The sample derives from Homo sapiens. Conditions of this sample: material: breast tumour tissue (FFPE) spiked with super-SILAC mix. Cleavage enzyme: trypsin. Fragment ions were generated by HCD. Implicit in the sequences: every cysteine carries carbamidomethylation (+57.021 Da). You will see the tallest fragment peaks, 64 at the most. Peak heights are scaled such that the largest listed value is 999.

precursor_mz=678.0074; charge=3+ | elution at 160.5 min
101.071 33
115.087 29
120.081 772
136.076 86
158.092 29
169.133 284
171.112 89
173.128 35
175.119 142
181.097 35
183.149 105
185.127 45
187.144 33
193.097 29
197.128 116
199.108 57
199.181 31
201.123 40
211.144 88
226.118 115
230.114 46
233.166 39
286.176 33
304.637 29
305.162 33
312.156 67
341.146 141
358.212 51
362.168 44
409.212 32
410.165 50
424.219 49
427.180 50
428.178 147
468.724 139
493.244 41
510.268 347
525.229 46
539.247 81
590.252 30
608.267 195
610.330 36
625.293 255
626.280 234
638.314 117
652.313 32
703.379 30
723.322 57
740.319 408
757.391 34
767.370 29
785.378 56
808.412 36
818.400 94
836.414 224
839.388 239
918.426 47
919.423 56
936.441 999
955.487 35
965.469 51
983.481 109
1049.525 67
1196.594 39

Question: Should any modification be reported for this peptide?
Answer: No, none to report.

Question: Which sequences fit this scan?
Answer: PTPQDSPIFLPVDDTSFR - 0.99

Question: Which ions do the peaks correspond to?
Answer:
ion	m/z
imm(Q)	101.07
imm(F)	120.08
y1-17	158.09
int. PV-28	169.13
a2	171.11
y1	175.12
b2-18	181.10
int. PI-28	183.15
int. PV	197.13
b2	199.11
int. PI	211.14
int. PQ	226.12
y5-17(2+)	304.64
y2-17	305.16
int. PVD	312.16
int. PQD	341.15
int. PIF	358.21
b4	424.22
int. PVDD	427.18
int. PQDS	428.18
y8(2+)	468.72
y4-17	493.24
y4	510.27
int. PQDSP	525.23
b5	539.25
b6-18	608.27
y5	625.29
b6	626.28
int. PQDSPI	638.31
y6	740.32
b8-18	818.40
b8	836.41
y7	839.39
y8-18	918.43
y8-17	919.42
y8	936.44
a9	955.49
b9-18	965.47
b9	983.48
y9	1049.53
y10	1196.59

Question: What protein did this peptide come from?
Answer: Fatty acid synthase (FASN, P49327), residues 1406 to 1423.

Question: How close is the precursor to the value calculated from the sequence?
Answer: Against the calculated m/z of 678.0056, the error is +2.7 ppm.

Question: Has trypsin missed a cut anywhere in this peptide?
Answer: Missed cleavages: none.

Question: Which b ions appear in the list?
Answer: b2, b4, b5, b6, b8 and b9.